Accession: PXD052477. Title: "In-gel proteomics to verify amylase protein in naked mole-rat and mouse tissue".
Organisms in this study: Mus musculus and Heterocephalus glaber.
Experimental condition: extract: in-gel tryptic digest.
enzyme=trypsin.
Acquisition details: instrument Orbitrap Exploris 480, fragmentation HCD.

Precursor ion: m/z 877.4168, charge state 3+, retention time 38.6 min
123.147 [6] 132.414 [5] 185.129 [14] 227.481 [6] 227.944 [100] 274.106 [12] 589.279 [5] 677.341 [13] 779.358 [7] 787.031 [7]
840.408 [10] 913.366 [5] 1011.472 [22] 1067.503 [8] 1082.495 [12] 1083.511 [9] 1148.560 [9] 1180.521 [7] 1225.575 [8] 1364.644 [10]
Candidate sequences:
1. IASPEGQDYLKGM[Oxidation]AAAGNYAW[Dioxidation]VNR, 0.35
Observed mass: 2629.229 Da
Peak assignments:
y8	1011.472
b2	185.129
y5	677.341
y9	1082.495
y13-CH4SO	1364.644
y6	840.408
y21+++	787.031
y4-NH3	589.279